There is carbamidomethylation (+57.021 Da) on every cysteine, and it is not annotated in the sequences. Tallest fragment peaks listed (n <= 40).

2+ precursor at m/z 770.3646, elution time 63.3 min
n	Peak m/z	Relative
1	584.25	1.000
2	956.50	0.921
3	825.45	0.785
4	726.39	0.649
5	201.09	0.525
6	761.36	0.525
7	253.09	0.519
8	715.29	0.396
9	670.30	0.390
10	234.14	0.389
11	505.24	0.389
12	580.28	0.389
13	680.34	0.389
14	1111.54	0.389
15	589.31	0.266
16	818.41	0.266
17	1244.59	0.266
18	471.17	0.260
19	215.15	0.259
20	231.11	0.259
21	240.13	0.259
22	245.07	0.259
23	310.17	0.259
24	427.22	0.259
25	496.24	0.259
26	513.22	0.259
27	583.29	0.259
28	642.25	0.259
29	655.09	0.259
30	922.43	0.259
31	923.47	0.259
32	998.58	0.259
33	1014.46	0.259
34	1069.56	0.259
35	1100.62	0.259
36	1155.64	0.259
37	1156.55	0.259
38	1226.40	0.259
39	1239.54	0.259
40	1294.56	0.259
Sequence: [-17.0265]-QNMNIMVHDLDVK
Match probability: 0.99
Alternatives: -
Mass error: -4.9 ppm
Matched intensity: 37%
Bond coverage: 6 of 12
Peak assignments:
471.17 → b4+
584.25 → b5+
589.31 → y5+
715.29 → b6+
726.39 → y6+
761.36 → precursor-H2O++
825.45 → y7+
956.50 → y8+
1069.56 → y9+
1294.56 → b11+

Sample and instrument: Species of origin: Oncorhynchus mykiss. Posterior intestinal mucosa scraped, pooled from 3 fish, lysed in urea/thiourea/CHAPS buffer, FASP digestion with trypsin/Lys-C, iRT peptides spiked; microflow C18 LC on TripleTOF 5600+, information-dependent acquisition (Top-40) for library, SWATH for quantification. Recorded for this sample: material: posterior intestinal mucosa; treatment: Yersinia ruckeri biotype 2 (A7959-11) bath exposure; time: 3 days post exposure; extract: FASP tryptic digest. Digest: trypsin. Recorded on TripleTOF 5600.